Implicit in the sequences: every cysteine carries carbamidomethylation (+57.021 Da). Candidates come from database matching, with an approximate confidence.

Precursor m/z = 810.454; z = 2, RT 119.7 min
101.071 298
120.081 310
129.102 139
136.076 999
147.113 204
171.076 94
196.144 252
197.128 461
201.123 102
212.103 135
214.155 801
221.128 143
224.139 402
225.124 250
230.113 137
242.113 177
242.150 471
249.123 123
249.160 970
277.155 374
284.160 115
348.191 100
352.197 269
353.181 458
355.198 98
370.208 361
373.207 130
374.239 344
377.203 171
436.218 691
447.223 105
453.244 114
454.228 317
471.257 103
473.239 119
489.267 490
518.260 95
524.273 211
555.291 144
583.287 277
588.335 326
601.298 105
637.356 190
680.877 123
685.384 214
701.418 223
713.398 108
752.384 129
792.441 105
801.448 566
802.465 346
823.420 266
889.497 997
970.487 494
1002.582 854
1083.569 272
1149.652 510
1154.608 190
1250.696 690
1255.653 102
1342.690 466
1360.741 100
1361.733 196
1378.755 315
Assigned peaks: 889.50 [y8], 1002.58 [y9], 214.16 [a2], 1250.70 [y11], 801.45 [precursor-H2O^2], 1149.65 [y10], 489.27 [y4], 242.15 [b2], 1342.69 [b12-H2O], 353.18 [b3-NH3], 224.14 [b2-H2O], 370.21 [b3], 802.47 [y7], 374.24 [y3], 588.34 [y5], 454.23 [b4-NH3], 1378.76 [y12], 120.08 [Imm-F], 101.07 [a1], 352.20 [b3-H2O], 225.12 [b2-NH3], 701.42 [y6], 147.11 [y1], 1361.73 [y12-NH3], 221.13 [internal TF-CO], 129.10 [y1-H2O], 230.11 [internal QT], 212.10 [internal QT-H2O], 249.12 [internal TF], 680.88 [y12-H2O^2], 453.24 [b4-H2O], 713.40 [b6-H2O], 601.30 [b5-NH3], 471.26 [b4], 201.12 [internal LS], 1360.74 [y12-H2O], 348.19 [internal FLS]
Proposed sequence: QLQTFLSTLVDNIK
Estimated confidence: confident, 99%
Alternative assignments: nothing close
Modifications: none
Monoisotopic mass: 1618.8930 Da
Share of listed intensity explained: 62%
Backbone bonds with an ion: 11 of 13
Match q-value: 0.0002
Organism: Stylophora pistillata
Neutral mass: 1618.893 Da
Another precursor seems to contribute: YLSTALFADLFTEK [z=2] - 277.16 [b2], 377.20 [y3], 524.27 [y4], 637.36 [y5], 752.38 [y6], 823.42 [y7], 970.49 [y8], 1083.57 [y9], 1154.61 [y10], 1255.65 [y11]

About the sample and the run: The enzyme used for digestion was trypsin. For these measurements the instrument was Q Exactive HF.